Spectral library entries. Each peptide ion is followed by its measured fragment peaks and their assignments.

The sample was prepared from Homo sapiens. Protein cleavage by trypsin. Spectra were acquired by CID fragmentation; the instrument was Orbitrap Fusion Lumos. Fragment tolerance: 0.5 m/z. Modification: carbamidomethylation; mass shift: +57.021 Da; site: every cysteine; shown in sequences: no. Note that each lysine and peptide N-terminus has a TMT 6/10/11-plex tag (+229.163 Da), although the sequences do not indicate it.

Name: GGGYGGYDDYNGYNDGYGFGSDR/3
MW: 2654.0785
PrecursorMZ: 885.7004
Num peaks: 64
434.3 36 y4
435.3 7 y4+i
564.4 20 b4
581.3 16 y5
617.7 9
621.4 10 b5
626.1 7 y11^2
638.4 100 y6
639.4 32 y6+i
654.5 16 y12^2
678.4 12 b6
694.5 8 b12-H2O^2
703.3 34 b12^2
703.9 34
711.7 19 y13^2
762.2 8
776.1 8 b13-H2O^2
784.7 14
785.4 15
793.3 10 y14^2
801.5 10 y7
833.2 8
841.5 25 b7 or y15-H2O^2
842.4 18
850.7 7 y15^2
858.4 23 y8
859.4 13 y8+i
868.4 11
874.4 37
919.2 11
920.0 10
927.9 9 b16^2
928.5 28
956.5 16 b8
957.5 7 b8+i
973.5 20 y9
974.5 13 y9+i
986.9 8
987.5 10
996.0 11
1001.0 20
1009.9 43
1029.5 15
1037.9 7
1038.5 21
1070.5 7 y10-NH3
1071.5 32 b9
1072.5 19 b9+i
1087.5 34 y10
1088.6 27 y10+i
1103.1 14
1111.9 26
1234.6 31 b10
1235.6 24 b10+i
1307.6 12 y12
1308.6 10 y12+i
1328.6 8
1348.6 15 b11
1349.6 18
1405.6 13 b12
1406.6 14 b12+i
1422.7 7
1568.7 9 b13
1569.7 13
Match confidence: firm, 99%